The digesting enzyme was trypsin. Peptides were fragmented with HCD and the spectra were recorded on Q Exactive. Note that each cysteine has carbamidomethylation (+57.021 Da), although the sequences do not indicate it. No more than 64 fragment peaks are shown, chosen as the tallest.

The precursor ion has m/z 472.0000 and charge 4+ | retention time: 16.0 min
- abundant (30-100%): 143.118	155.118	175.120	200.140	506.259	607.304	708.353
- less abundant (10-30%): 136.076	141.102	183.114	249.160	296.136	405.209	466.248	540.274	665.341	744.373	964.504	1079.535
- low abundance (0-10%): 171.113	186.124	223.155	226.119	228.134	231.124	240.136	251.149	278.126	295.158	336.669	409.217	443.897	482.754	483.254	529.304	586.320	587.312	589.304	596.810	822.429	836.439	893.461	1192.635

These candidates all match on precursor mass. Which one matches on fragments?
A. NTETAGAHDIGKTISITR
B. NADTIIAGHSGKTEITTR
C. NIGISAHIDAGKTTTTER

It is C, NIGISAHIDAGKTTTTER.

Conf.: 0.99
Assignments: 143.12 -> int(IG-CO); 171.11 -> int(IG); 175.12 -> y1; 186.12 -> int(GK); 200.14 -> a2; 223.16 -> int(HI-CO); 228.13 -> b2; 251.15 -> int(HI); 278.13 -> int(SAH-H2O); 296.14 -> int(SAH); 405.21 -> y3; 409.22 -> int(ISAH); 443.90 -> y12³⁺; 482.75 -> y9²⁺; 483.25 -> y9²⁺ M+1; 506.26 -> y4; 540.27 -> y10²⁺; 589.30 -> y5-H2O; 596.81 -> y11²⁺; 607.30 -> y5; 665.34 -> y12²⁺; 708.35 -> y6; 744.37 -> y14²⁺; 836.44 -> y7; 893.46 -> y8; 964.50 -> y9; 1079.54 -> y10; 1192.64 -> y11